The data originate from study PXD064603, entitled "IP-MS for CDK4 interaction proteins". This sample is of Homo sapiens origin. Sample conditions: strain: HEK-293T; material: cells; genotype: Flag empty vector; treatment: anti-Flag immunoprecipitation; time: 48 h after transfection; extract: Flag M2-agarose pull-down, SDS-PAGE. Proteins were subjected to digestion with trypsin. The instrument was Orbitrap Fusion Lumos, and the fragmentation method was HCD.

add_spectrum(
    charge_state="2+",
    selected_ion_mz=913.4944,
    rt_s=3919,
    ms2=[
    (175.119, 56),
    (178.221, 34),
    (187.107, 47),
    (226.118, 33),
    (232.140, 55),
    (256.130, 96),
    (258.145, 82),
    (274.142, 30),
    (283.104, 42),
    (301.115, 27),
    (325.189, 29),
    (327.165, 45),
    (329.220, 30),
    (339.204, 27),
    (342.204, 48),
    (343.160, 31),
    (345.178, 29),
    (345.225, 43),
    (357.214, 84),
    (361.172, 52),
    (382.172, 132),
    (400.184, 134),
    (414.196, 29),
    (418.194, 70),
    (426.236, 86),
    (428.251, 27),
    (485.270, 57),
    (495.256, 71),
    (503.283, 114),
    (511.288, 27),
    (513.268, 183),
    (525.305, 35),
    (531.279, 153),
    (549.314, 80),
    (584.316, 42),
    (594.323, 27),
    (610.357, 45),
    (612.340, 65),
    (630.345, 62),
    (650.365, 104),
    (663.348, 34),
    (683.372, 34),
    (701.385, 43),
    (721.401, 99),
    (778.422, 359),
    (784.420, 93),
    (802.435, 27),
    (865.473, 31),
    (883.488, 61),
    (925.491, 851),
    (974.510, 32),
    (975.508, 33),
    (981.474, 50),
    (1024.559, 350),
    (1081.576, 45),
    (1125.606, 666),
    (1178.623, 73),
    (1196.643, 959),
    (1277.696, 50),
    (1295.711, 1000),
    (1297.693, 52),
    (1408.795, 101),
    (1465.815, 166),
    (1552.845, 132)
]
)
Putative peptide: SSVSGIVATVFGATGFLGR
Match confidence: 99%
Lower-ranked matches: n/a
PTMs: none | Chemical formula: C82H132N22O25 | Theoretical neutral mass: 1824.9734 Da | Backbone bonds with an ion: 15 of 18 | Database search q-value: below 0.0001 | Stretches of unproven order: S1-V3, G15-F16
Annotation:
- y1, 175.119
- int. SV, 187.107
- y2, 232.140
- b3-H2O, 256.130
- int. SGI, 258.145
- b3, 274.142
- b4-H2O, 343.160
- y3, 345.225
- int. VSGI, 357.214
- b4, 361.172
- b5-H2O, 400.184
- b5, 418.194
- a6, 503.283
- b6-H2O, 513.268
- b6, 531.279
- y5, 549.314
- b7-H2O, 612.340
- b7, 630.345
- y6, 650.365
- b8-H2O, 683.372
- b8, 701.385
- y7, 721.401
- y8, 778.422
- b9-H2O, 784.420
- b9, 802.435
- b10-H2O, 883.488
- y9, 925.491
- y10, 1024.559
- y11, 1125.606
- y12-H2O, 1178.623
- y12, 1196.643
- y13, 1295.711
- y14, 1408.795
- y15, 1465.815
- y16, 1552.845